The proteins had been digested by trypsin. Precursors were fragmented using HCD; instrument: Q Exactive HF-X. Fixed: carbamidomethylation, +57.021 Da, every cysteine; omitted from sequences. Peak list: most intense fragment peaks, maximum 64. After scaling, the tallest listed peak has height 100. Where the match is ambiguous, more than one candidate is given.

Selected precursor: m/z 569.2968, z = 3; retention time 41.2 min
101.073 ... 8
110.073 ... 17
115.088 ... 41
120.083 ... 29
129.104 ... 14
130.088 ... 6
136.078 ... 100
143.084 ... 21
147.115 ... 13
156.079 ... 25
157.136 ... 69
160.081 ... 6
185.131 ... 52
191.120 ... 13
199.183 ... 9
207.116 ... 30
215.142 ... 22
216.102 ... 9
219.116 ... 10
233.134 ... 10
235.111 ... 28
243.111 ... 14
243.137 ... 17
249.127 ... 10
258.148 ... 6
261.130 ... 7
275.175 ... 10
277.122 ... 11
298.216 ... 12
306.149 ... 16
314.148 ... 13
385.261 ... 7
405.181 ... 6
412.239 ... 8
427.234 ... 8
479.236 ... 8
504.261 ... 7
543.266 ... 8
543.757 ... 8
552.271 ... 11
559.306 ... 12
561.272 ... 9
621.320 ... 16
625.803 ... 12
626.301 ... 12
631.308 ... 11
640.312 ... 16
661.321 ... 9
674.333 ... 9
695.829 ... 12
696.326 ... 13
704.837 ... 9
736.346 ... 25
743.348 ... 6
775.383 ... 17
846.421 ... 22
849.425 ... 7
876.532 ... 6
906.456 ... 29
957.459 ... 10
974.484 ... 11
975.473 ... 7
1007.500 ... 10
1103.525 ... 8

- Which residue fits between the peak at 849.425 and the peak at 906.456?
  gap=57.031; residue=glycine (G); residue mass=57.021

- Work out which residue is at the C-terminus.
  H = histidine.

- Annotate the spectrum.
  110.073	immonium H
156.079	y1
157.136	a2
185.131	b2
243.111	y2
298.216	b3
314.148	y3
427.234	y4
504.261	y10²⁺
552.271	y11-H2O²⁺
561.272	y11²⁺
621.320	y6
640.312	y13²⁺
695.829	y14-H2O²⁺
696.326	y14-NH3²⁺
704.837	y14²⁺
736.346	y7
849.425	y8
906.456	y9
1007.500	y10
1103.525	y11-H2O

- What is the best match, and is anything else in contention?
    ALIEGTNTGIDGHLASH (very strong, 99%)

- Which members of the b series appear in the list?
  b2 and b3.